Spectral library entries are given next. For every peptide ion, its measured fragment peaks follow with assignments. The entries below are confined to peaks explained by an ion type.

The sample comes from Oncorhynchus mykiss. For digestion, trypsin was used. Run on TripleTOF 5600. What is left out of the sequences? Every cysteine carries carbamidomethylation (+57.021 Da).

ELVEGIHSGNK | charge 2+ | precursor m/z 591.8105
215.141 (76.2) a2 / 225.127 (23.8) b2-H2O /
243.134 (58.7) b2 / 318.182 (13.6) y3 /
324.188 (23.8) b3-H2O / 405.203 (41.2) y4 /
412.201 (10.2) y8-H2O²⁺ / 421.212 (13.6) y8²⁺ /
524.264 (18.3) y5-H2O / 542.275 (61.9) y5 /
712.378 (100.0) y7 / 760.389 (14.1) b7-H2O /
778.424 (13.6) b7 / 823.401 (31.0) y8-H2O /
841.415 (93.4) y8 / 904.454 (10.2) b9-H2O /
922.491 (10.2) y9-H2O / 923.468 (13.6) y9-NH3 /
940.499 (89.5) y9
Probability: 99%

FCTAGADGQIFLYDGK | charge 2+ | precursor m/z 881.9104
301.153 (49.3) y3-H2O / 319.163 (62.3) y3 /
391.151 (37.0) b3-H2O / 482.218 (53.0) y4 /
595.300 (75.3) y5 / 742.377 (49.3) y6 /
1040.526 (25.3) y9 / 1155.565 (62.3) y10 /
1283.638 (100.0) y12 / 1354.679 (87.6) y13 /
1455.689 (75.2) y14
Probability: 99%

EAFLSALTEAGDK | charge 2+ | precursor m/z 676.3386
201.088 (17.0) b2 / 201.121 (4.7) internal LS /
233.165 (9.6) internal FL-CO / 261.160 (7.1) internal FL /
319.156 (9.5) y3 / 348.154 (28.7) b3 /
372.190 (9.5) y4-H2O / 390.195 (17.7) y4 /
519.242 (16.8) y5 / 530.255 (10.6) b5-H2O /
620.284 (29.7) y6 / 733.370 (24.6) y7 /
804.410 (45.7) y8 / 833.429 (7.2) b8 /
873.426 (7.1) y9-H2O / 891.437 (100.0) y9 /
1004.537 (47.9) y10 / 1151.601 (14.5) y11
Probability: 99%

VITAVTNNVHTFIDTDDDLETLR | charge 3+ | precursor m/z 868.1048
213.159 (72.6) b2 / 314.210 (18.4) b3 /
367.241 (18.4) b4-H2O / 389.241 (26.9) y3 /
631.370 (52.3) y5 / 746.406 (45.8) y6 /
837.380 (9.3) y14-NH3²⁺ / 845.896 (17.9) y14²⁺ /
1059.991 (26.9) y18²⁺ / 1077.519 (100.0) y9 /
1145.042 (17.9) y20²⁺ / 1186.573 (24.4) y21-H2O²⁺ /
1192.515 (42.1) y10 / 1252.112 (17.9) y22²⁺ /
1305.602 (54.7) y11 / 1452.684 (63.7) y12 /
2390.104 (55.8) y21
Probability: 99%

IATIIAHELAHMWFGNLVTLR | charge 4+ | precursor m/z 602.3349
209.104 (12.6) internal AH / 215.141 (12.5) internal TI /
227.175 (8.8) internal II / 268.165 (31.2) b3-H2O /
271.176 (12.5) y2-NH3 / 286.177 (12.1) b3 /
288.201 (13.8) y2 / 319.140 (12.5) internal FGN /
322.186 (17.6) internal IAH / 381.255 (8.8) b4-H2O /
389.252 (61.0) y3 / 399.265 (15.1) b4 /
432.228 (7.8) internal FGNL / 451.231 (31.3) internal IAHE /
488.317 (64.4) y4 / 715.459 (20.2) y6 /
755.449 (8.7) y7-NH3 / 772.466 (77.1) y7 /
849.478 (35.4) b8 / 902.522 (12.6) y8-NH3 /
912.477 (12.6) y15²⁺ / 919.537 (86.4) y8 /
948.005 (10.0) y16²⁺ / 1033.609 (18.9) b10 /
1088.588 (15.1) y9-NH3 / 1105.624 (100.0) y9 /
1236.658 (45.1) y10 / 1373.708 (41.7) y11 /
1444.752 (13.7) y12 / 1805.903 (32.4) b16
Probability: 99%